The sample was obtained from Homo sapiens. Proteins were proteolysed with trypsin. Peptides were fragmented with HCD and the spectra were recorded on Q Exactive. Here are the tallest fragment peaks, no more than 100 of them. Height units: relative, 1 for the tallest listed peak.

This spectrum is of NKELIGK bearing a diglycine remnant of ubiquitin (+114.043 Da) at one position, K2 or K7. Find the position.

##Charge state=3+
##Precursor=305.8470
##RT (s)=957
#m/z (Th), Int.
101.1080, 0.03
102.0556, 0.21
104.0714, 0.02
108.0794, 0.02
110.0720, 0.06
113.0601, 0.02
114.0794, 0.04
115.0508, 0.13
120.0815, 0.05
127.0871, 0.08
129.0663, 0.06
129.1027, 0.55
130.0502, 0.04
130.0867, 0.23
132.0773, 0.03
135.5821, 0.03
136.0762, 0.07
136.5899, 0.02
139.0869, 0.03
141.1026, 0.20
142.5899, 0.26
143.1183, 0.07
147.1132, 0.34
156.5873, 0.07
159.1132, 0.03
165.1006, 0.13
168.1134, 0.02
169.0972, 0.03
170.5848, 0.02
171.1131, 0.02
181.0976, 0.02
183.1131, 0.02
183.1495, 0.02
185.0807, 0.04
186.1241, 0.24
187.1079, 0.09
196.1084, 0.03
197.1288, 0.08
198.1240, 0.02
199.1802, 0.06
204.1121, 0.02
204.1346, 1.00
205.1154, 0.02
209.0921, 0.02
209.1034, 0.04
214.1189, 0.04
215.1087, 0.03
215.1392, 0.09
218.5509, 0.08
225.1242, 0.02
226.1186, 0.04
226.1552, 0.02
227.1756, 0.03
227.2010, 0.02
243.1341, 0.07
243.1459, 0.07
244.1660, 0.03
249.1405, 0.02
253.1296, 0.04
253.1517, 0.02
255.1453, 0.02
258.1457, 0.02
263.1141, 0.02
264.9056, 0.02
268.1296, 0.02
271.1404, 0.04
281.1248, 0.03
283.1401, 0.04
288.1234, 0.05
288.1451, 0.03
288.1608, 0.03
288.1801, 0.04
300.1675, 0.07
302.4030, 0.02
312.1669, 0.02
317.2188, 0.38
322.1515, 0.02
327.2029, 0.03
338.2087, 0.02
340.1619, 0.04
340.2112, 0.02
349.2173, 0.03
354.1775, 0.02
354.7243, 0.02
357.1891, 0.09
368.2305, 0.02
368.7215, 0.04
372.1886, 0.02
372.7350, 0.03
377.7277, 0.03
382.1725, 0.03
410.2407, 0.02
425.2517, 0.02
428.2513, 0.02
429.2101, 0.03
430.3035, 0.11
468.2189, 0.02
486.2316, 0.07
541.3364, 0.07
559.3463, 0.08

site: K2 | peptide: NK[GG]ELIGK. Take y1 at 147.1132, y2 at 204.1346 and y3 at 317.2188: this evidence fits K2 and not K7.

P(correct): 99%
Peak identities:
101.1080 → immonium K
102.0556 → immonium E
129.1027 → y1-H2O
130.0867 → y1-NH3
147.1132 → y1
159.1132 → y3²⁺
170.5848 → b2-NH3²⁺
186.1241 → y2-H2O
187.1079 → y2-NH3
204.1346 → y2
317.2188 → y3
340.1619 → b2-NH3
357.1891 → b2
430.3035 → y4
468.2189 → b3-H2O
486.2316 → b3
541.3364 → y5-H2O
559.3463 → y5